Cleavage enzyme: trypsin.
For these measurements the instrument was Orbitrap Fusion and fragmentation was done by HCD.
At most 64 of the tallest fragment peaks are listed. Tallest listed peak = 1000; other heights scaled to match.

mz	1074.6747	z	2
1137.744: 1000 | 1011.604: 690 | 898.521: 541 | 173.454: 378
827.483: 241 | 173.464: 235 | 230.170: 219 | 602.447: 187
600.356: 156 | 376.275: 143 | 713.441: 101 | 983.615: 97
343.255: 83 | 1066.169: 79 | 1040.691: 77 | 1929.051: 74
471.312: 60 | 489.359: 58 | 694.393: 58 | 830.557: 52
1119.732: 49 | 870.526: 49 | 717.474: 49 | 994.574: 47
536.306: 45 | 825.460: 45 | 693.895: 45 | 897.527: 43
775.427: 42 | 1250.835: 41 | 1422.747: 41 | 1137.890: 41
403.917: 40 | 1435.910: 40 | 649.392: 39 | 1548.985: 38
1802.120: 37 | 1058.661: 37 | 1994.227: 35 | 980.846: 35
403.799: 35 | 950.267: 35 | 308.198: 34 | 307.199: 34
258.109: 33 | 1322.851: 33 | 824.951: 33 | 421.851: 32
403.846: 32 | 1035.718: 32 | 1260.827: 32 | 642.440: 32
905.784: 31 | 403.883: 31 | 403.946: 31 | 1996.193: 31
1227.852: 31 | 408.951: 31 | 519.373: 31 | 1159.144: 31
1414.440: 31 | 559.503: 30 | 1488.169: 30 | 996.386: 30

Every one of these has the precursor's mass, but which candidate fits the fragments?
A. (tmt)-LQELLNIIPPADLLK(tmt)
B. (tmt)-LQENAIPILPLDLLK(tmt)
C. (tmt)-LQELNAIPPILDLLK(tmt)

The peptide is (tmt)-LQELNAIPPILDLLK(tmt) (C).

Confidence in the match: 0.99
Marked peaks: 376.275 is y1 +K(tmt), 489.359 is y2 +L, 602.447 is y3 +L, 717.474 is y4 +D, 830.557 is y5 +L, 1040.691 is y7 +PI, 1137.744 is y8 +P, 1250.835 is y9 +I, 1435.910 is y11 +NA, 1548.985 is y12 +L, 343.255 is b1 +(tmt)-L, 471.312 is b2 +Q, 600.356 is b3 +E, 713.441 is b4 +L, 827.483 is b5 +N, 898.521 is b6 +A, 1011.604 is b7 +I, 1119.732 is y8-H2O, 994.574 is b7-NH3, 870.526 is a6, 983.615 is a7, 1066.169 is precursor-NH3^2+, 258.109 is int. QE, 308.198 is int. IPP, 536.306 is int. PPILD, 649.392 is int. PPILDL, 230.170 is intact tag